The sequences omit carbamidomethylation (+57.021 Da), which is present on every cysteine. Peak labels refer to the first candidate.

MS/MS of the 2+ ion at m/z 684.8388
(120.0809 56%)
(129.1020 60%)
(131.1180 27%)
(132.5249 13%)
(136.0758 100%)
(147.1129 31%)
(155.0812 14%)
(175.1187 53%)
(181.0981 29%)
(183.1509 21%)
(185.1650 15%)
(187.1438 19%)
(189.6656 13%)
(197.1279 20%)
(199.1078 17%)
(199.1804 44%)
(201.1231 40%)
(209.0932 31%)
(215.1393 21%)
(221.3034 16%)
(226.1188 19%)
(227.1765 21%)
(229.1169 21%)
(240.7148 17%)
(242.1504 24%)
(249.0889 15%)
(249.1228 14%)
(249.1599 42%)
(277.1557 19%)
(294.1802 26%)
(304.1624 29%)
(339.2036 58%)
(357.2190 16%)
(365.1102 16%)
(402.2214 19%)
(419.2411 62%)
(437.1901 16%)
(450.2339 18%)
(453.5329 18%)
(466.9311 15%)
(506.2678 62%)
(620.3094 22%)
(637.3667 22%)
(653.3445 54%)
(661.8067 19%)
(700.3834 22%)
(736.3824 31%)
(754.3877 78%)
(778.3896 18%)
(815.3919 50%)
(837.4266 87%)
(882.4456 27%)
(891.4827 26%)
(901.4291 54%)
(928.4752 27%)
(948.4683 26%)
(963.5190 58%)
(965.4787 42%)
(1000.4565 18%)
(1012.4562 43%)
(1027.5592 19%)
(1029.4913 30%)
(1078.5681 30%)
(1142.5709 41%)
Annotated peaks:
y1 +R: 175.1187
y3 +PF: 419.2411
y4 +S: 506.2678
y5 +F: 653.3445
y6 +T: 754.3877
y7 +M[+15.9949]: 901.4291
y8 +Q: 1029.4913
y9 +L: 1142.5709
y10 2+ +P: 620.3094
y3-NH3: 402.2214
y6-H2O: 736.3824
y7-CH4SO: 837.4266
y8-NH3: 1012.4562
y9-CH4SO: 1078.5681
b2-H2O: 209.0932
b4-H2O: 450.2339
a2: 199.1078
internal PLQ: 339.2036
imm(F): 120.0809
Call: EPLQM[+15.9949]TFSPFR
Match confidence: 0.99
Modifications: oxidation on M5; Chemical formula: C62H93N15O18S; Intensity explained: 42%; Bonds covered: 9 of 10; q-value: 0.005; Measured neutral mass: 1367.663 Da; Order not fixed by the main ion series: P9-F10

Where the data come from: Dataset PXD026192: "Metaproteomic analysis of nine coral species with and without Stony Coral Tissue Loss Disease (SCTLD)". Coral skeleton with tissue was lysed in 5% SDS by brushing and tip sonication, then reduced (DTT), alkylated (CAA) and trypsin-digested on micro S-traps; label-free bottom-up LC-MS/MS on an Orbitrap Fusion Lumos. Proteins were subjected to digestion with trypsin. Analysis was carried out on Orbitrap Fusion Lumos.